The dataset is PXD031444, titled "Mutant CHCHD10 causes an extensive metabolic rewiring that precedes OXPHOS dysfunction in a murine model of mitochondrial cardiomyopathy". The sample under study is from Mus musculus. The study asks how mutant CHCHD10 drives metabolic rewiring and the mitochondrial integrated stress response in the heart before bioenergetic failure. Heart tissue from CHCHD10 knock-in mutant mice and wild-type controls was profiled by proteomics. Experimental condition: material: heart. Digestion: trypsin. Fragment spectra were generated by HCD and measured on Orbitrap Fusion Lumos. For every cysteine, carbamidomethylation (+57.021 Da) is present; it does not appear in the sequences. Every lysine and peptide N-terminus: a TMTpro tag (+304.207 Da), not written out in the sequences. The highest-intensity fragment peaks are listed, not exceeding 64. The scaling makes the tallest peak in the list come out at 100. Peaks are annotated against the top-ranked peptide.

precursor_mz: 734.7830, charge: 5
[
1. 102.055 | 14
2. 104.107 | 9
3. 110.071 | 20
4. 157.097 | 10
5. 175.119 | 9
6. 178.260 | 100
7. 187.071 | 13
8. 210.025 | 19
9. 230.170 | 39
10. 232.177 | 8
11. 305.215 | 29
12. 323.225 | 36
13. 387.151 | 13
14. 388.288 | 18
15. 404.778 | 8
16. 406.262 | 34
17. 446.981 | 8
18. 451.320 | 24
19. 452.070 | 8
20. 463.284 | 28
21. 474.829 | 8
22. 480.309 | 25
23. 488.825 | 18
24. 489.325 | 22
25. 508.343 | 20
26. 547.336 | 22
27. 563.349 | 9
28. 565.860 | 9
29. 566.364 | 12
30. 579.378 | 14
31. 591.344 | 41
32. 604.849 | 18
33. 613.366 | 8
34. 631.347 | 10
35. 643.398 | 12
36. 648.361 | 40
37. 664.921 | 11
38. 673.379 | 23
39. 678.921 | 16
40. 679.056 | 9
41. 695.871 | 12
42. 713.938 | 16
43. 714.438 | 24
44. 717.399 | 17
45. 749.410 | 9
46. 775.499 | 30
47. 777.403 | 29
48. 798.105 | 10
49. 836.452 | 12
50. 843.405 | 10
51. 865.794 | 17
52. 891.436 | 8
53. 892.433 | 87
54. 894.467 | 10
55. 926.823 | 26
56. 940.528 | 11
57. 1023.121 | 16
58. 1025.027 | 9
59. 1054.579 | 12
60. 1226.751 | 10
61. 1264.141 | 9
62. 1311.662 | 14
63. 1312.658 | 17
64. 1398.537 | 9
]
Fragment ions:
102.055  immonium E
110.071  immonium H
305.215  cleaved tag
387.151  int DPSS
406.262  b1
451.320  y1
463.284  b2
547.336  y7^2
563.349  a3
591.344  b3
604.849  y8^2
648.361  b4
673.379  y9^2
679.056  y12^3
717.399  y13^3
749.410  a5
777.403  b5
798.105  y15^3
836.452  y16^3
892.433  b6
894.467  y18^3
926.823  y19^3
Match: TGQGEDPSSDELDKEQHDVTNATRK 99%
Chemical formula: C134[13C]21H252N38[15N]6O57 | Precursor mass error: +2.4 ppm | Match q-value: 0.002 | Protein: E3 UFM1-protein ligase 1 (Ufl1, Q8CCJ3) | Protein positions: 745-769 | Neutral mass: 3668.879 Da | Order taken from the database: E11-L12, K14-Q16, V19-R24